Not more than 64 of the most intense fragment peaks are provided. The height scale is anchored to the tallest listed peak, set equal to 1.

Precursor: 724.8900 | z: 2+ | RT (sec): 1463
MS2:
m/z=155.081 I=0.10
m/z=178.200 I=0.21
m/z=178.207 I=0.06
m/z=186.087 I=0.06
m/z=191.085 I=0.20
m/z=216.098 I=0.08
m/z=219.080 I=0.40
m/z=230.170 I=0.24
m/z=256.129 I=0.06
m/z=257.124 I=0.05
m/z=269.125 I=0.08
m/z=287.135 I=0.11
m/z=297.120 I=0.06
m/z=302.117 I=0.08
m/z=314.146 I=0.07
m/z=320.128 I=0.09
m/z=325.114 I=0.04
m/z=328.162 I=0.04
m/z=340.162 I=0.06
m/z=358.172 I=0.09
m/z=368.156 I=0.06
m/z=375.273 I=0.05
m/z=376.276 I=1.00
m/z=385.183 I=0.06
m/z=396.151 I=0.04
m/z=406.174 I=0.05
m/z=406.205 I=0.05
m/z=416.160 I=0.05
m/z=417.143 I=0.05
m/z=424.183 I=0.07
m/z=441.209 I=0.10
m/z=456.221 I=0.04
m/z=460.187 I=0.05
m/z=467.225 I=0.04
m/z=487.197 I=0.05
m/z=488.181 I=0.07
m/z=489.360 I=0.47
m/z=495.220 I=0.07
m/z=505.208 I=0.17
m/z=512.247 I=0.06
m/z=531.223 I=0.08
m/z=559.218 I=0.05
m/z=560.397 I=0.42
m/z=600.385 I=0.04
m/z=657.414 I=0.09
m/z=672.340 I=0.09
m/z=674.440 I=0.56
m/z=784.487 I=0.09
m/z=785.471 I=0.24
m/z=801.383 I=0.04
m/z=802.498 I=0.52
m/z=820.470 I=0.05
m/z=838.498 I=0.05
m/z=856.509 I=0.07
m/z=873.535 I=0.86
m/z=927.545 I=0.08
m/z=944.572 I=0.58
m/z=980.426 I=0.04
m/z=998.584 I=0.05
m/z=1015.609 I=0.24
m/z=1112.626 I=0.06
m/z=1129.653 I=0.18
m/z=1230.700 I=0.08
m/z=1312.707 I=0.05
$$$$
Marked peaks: y(1) +K(tmt) (376.276) | y(2) +I (489.360) | y(3) +A (560.397) | y(4) +N (674.440) | y(5) +Q (802.498) | y(6) +A (873.535) | y(7) +A (944.572) | y(8) +A (1015.609) | y(9) +N (1129.653) | y(10) +T (1230.700) | b(2) +M(ox)A (219.080) | b(3) +T (320.128) | b(5) +NA (505.208) | y(4)-NH3 (657.414) | y(5)-NH3 (785.471) | y(6)-NH3 (856.509) | y(7)-NH3 (927.545) | y(8)-NH3 (998.584) | y(9)-NH3 (1112.626) | b(2)-CH4SO (155.081) | b(3)-CH4SO (256.129) | b(3)-H2O (302.117) | b(4)-H2O (416.160) | b(4)-NH3 (417.143) | b(5)-CH4SO (441.209) | b(5)-H2O (487.197) | b(5)-NH3 (488.181) | b(6)-CH4SO (512.247) | b(6)-NH3 (559.218) | a(2) (191.085) | NA internal (186.087) | TN internal (216.098) | NAA internal (257.124) | ATN-H2O internal (269.125) | ATN internal (287.135) | AQN internal (314.146) | NAAA internal (328.162) | ATNA internal (358.172) | AAQN internal (385.183) | intact tag (230.170)
Match: M(ox)ATNAAAQNAIK(tmt) (99%)
Modified residues: oxidation on M1 and a TMT 6/10/11-plex tag on K12
Calculated mass: 1447.7656 Da
Error: -0.1 ppm
Matched intensity: 84%
Backbone bonds with an ion: 10 of 11
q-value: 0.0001
From protein: Talin-1 (Tln1, P26039)
Protein positions: 899-910
Neutral mass: 1447.765 Da

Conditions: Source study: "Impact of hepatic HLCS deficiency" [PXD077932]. The analysed material came from Mus musculus. Sample details: run type: fraction series; material: liver; genotype: Hlcs floxed; time: 24 h fasted; tmt mix: eGFP-injected control and iCre-injected Hlcs liver knockout; fraction: 9. The digestion used trypsin. Mass spectrometer: Orbitrap Fusion Lumos. Fragmentation method: HCD.